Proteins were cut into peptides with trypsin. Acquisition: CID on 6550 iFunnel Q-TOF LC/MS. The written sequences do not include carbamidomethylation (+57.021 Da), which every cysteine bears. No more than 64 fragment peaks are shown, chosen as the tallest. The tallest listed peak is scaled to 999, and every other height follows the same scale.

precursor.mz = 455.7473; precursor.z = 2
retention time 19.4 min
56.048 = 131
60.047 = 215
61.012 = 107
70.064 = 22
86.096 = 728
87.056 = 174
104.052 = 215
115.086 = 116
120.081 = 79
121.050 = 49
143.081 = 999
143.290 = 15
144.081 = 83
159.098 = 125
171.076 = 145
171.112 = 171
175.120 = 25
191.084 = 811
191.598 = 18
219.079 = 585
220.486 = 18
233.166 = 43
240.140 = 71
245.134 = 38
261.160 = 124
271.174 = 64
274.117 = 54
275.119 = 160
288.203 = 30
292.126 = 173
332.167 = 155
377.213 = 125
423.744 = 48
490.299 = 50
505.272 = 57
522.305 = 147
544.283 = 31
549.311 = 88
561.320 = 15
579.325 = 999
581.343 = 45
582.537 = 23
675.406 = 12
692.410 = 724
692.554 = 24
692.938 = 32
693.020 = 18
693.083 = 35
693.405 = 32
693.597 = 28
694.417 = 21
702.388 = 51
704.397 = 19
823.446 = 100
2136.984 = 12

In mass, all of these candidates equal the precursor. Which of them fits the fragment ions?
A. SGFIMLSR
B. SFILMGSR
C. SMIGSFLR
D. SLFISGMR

Candidate C, SMIGSFLR. Ion matches (b and y): 3 for A, 2 for B, 8 for C and 2 for D.

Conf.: 0.90
Fragment annotation:
m/z 86.096: imm L/I
m/z 104.052: imm M
m/z 120.081: imm F
m/z 171.112: IG internal
m/z 175.120: y1
m/z 191.084: a2
m/z 219.079: b2
m/z 233.166: FL-CO internal
m/z 245.134: MI internal
m/z 261.160: FL internal
m/z 271.174: y2-NH3
m/z 288.203: y2
m/z 332.167: b3
m/z 505.272: y4-NH3
m/z 522.305: y4
m/z 561.320: y5-H2O
m/z 579.325: y5
m/z 692.410: y6
m/z 823.446: y7